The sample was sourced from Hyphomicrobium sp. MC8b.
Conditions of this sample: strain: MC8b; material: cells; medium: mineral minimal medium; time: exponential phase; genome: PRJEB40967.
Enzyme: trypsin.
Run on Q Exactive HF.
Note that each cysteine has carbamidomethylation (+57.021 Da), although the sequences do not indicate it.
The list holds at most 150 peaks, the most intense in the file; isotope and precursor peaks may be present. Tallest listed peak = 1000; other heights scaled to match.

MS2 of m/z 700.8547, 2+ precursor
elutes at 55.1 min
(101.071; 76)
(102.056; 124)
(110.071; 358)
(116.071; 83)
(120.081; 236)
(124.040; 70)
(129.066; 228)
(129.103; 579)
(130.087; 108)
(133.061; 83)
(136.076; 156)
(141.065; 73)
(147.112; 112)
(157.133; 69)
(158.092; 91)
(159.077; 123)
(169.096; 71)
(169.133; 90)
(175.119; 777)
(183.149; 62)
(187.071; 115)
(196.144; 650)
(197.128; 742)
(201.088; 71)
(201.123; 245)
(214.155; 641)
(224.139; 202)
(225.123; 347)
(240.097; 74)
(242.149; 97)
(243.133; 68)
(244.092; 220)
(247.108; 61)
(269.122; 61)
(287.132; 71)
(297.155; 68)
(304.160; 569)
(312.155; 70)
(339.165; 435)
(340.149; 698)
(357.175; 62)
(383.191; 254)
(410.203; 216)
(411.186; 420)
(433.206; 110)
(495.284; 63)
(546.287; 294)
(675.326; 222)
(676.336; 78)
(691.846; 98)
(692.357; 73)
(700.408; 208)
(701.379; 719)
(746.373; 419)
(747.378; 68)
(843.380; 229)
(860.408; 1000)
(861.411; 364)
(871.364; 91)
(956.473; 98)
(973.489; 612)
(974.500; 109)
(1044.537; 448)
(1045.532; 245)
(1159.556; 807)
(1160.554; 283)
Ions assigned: 175.119 y1, 304.160 y2, 433.206 y3, 546.287 y4, 675.326 y5, 746.373 y6, 860.408 y7, 973.489 y8, 1044.537 y9, 1159.556 y10, 242.149 b2, 357.175 b3, 158.092 y1-NH3, 287.132 y2-NH3, 843.380 y7-NH3, 956.473 y8-NH3, 224.139 b2-H2O, 225.123 b2-NH3, 339.165 b3-H2O, 340.149 b3-NH3, 410.203 b4-H2O, 411.186 b4-NH3, 101.071 a1, 214.155 a2, 691.846 precursor-H2O 2+, 159.077 int(DA-CO), 187.071 int(DA), 201.088 int(AE), 243.133 int(EL), 102.056 imm E, 747.378 y6 isotope, 861.411 y7 isotope, 974.500 y8 isotope, 1045.532 y9 isotope, 1160.554 y10 isotope
Candidates, best first:
* QLDALNAELEER [very strong]
Modifications: none
Calculated mass: 1399.6943 Da
Cleavages seen: 10 of 11
Neutral mass: 1399.695 Da
Residues the ladder does not order: Q1-L2